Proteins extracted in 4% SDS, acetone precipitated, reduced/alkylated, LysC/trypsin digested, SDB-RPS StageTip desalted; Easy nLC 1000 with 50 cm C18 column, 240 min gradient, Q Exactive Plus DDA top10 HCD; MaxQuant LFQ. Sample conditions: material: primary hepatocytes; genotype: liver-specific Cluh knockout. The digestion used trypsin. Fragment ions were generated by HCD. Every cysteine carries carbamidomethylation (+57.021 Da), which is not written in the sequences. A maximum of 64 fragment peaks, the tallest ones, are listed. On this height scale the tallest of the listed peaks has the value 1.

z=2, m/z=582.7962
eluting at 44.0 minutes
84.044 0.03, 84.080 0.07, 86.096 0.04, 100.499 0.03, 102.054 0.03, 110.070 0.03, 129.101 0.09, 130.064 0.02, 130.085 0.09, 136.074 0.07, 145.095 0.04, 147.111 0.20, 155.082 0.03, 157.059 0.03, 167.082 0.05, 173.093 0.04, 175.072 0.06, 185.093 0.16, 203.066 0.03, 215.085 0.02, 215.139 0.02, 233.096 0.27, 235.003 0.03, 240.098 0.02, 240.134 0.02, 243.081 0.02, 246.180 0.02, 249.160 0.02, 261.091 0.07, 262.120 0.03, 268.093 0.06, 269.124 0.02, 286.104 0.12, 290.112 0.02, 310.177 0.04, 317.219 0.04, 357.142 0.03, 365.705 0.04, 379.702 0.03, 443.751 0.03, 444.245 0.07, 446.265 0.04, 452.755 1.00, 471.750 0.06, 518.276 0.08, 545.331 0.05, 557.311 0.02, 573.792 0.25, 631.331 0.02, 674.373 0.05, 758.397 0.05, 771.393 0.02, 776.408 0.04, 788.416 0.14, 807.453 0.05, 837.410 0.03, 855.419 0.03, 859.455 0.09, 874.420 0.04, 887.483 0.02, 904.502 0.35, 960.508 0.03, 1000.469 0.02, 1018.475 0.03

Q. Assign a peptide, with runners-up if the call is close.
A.
1. EMPGGRNLYK 0.99

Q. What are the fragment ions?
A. 452.76 [y8 2+], 904.50 [y8], 233.10 [a2], 573.79 [parent-H2O 2+], 147.11 [y1], 130.09 [y1-NH3], 518.28 [y9 2+], 444.25 [y8-NH3 2+], 136.07 [immonium Y], 261.09 [b2], 84.08 [immonium K-NH3], 807.45 [y7], 86.10 [immonium L/I], 310.18 [y2], 84.04 [immonium E-H2O], 1018.48 [b9], 837.41 [b8-H2O], 155.08 [PG internal], 855.42 [b8], 102.05 [a1], 243.08 [b2-H2O], 1000.47 [b9-H2O], 887.48 [y8-NH3]

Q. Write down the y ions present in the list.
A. y1, y2, y7, y8 and y9.

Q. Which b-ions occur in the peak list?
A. b2, b8 and b9.

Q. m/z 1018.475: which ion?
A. The ion b9 accounts for m/z 1018.475: the first 9 residues (EMPGGRNLY), charge 1+.